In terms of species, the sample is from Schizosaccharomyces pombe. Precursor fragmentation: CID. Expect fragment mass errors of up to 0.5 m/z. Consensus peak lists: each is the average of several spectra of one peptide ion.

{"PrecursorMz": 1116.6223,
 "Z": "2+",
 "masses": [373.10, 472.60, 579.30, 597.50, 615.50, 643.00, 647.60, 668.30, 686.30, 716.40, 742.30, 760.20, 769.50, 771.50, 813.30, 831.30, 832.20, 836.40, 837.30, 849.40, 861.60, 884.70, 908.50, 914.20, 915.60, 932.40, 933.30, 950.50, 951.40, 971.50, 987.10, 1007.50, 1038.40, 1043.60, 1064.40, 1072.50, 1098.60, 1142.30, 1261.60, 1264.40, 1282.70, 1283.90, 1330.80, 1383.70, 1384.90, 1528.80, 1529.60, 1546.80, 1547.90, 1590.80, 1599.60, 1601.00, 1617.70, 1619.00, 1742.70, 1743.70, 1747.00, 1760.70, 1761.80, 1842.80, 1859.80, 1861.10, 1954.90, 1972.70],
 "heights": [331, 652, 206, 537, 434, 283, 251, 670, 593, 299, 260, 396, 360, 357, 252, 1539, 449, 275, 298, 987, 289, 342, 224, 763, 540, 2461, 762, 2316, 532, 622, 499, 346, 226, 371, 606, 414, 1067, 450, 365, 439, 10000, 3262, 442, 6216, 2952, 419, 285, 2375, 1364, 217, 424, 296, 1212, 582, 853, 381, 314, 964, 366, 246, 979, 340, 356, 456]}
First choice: AELATEAYTPLTSLEGIVILK (0.99)
Mods: none
Formula: C102H170N22O33
Share of listed intensity explained: 66%
Backbone bonds with an ion: 12 of 20
Protein match: 26S proteasome regulatory subunit rpn1 (rpn1, P87048)
Protein positions: 861-881
Stretches of unproven order: A1-T5, P10-L11, G16-I17, I19-K21
Explained peaks: y3 (373.10) | b7-H2O (668.30) | b7 (686.30) | y7 (771.50) | b8-H2O (831.30) | b8-H2O 13C (832.20) | b8 (849.40) | y8 (884.70) | b9-H2O (932.40) | b9-H2O 13C (933.30) | b9 (950.50) | b9 13C (951.40) | y9 (971.50) | y10 (1072.50) | b12 (1261.60) | y12 (1282.70) | y13 (1383.70) | y14-H2O (1528.80) | y14 (1546.80) | y14 13C (1547.90) | b15 (1590.80) | y15 (1617.70) | b17-H2O (1742.70) | b17-H2O 13C (1743.70) | y16 (1747.00) | b17 (1760.70) | b17 13C (1761.80) | b18 (1859.80) | b19-H2O (1954.90)